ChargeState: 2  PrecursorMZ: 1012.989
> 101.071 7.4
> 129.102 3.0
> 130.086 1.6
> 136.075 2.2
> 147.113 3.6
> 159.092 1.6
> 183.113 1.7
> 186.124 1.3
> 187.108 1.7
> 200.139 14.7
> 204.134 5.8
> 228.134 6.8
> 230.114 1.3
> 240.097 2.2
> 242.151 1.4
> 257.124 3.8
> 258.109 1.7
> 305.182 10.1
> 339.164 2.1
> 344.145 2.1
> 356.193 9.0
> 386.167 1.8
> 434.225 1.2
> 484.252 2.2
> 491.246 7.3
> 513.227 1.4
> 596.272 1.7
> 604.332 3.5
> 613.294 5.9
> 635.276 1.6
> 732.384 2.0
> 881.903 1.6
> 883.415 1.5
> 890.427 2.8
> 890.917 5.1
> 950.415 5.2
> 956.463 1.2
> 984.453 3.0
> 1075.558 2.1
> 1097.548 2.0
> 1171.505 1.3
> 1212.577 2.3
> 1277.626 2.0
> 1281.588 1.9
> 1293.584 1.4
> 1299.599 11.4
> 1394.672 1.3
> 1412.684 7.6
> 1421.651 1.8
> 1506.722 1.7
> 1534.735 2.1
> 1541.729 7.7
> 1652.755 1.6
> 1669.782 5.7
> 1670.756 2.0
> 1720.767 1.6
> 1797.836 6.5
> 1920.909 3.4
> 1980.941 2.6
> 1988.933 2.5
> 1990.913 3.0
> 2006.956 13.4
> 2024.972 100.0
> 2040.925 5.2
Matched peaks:
147.113  y1 +K
204.134  y2 +G
305.182  y3 +T
434.225  y4 +E
491.246  y5 +G
604.332  y6 +L
732.384  y7 +Q
1075.558  y10 +LTE
1212.577  y11 +D(na)
1299.599  y12 +S
1412.684  y13 +I
1541.729  y14 +E
1669.782  y15 +Q
1797.836  y16 +Q
228.134  b2 +NL
356.193  b3 +Q
484.252  b4 +Q
613.294  b5 +E
950.415  b8 +ISD(na)
1293.584  b11 +LTE
1421.651  b12 +Q
1534.735  b13 +L
129.102  y1-H2O
130.086  y1-NH3
186.124  y2-H2O
187.108  y2-NH3
1281.588  y12-H2O
1394.672  y13-H2O
1652.755  y15-NH3
890.427  y16-H2O++
890.917  y16-NH3++
339.164  b3-NH3
596.272  b5-NH3
200.139  a2
2024.972  precursor
230.114  int QE-CO
240.097  int QE-H2O
242.151  int LQ
257.124  int QQ
258.109  int QE
386.167  int QQE
101.071  Imm-Q
Candidates:
1) NLQQEISDLTEQLGETGK + a sodium ion in place of a proton (+21.982 Da) (site open): 45%
2) NLQQEISDLTEQIGETGK, carrying a sodium ion in place of a proton (+21.982 Da) at an undetermined site: 45%
Mass alone cannot separate the I and L versions.
Measured neutral mass: 2023.963 Da

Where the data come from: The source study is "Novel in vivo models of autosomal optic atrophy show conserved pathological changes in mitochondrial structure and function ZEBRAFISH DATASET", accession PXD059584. Biological source: Danio rerio. Proteins were proteolysed with trypsin. Measurements were performed with Q Exactive as the instrument. Multiply charged fragments may be listed at their singly charged m/z, since the data were charge-deconvoluted.